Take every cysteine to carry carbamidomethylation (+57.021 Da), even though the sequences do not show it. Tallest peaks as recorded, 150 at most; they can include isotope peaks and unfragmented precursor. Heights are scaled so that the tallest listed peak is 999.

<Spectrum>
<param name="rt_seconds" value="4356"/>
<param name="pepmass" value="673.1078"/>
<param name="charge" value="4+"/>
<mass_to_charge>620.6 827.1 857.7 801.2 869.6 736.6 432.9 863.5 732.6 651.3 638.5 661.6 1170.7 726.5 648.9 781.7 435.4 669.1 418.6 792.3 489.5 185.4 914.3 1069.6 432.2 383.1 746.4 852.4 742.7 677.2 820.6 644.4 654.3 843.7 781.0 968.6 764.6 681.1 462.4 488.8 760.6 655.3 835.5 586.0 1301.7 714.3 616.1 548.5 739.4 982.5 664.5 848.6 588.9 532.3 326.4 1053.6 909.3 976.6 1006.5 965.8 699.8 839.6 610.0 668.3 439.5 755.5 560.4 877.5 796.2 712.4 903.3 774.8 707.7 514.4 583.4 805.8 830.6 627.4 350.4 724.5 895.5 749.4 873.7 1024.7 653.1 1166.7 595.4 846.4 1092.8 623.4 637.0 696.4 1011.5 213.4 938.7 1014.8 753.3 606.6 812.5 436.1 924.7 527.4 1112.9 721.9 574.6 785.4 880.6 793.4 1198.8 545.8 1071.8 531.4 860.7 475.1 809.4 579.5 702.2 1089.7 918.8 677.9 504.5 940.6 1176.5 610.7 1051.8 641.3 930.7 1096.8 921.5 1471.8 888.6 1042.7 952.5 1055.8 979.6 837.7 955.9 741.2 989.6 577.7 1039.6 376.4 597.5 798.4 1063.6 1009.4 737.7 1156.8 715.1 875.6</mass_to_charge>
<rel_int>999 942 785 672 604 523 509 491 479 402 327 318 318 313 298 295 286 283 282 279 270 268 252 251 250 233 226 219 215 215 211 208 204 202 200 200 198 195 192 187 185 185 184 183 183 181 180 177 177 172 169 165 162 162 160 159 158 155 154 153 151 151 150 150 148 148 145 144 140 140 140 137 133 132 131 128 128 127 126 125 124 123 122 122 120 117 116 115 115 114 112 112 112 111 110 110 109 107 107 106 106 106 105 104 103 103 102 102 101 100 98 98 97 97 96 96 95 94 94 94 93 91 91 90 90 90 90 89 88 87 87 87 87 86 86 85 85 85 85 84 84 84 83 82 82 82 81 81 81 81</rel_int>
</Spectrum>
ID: VIHDNFHIIEGLMTTVHAITATQK
Confidence: near certain, 99%
PTMs: none
Calculated mass: 2688.4058 Da
Mass error: -1.4 ppm
Intensity explained: 27%
Neutral mass: 2688.402 Da
Stretches of unproven order: V1-H3, D4-F6, T20-A21, T22-K24
Matched peaks:
350.4,b3
376.4,y3
548.5,y5
610.0,b10++ or y17+++
638.5,b11++
651.3,y12++
661.6,y6
726.5,b6
732.6,y7
736.6,y14++
760.6,b13++
801.2,y15++
857.7,y16++
863.5,b7
869.6,y8
914.3,y17++
968.6,y9
976.6,b8
979.6,b17++
1069.6,y10
1071.8,b19++ or b9-H2O
1089.7,b9
1170.7,y11
1301.7,y12
1471.8,y14

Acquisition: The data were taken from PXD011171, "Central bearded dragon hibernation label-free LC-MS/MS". organism=Pogona vitticeps. For digestion, trypsin was used. Instrument | Orbitrap Fusion Lumos. Expect fragment mass errors of up to 0.5 m/z.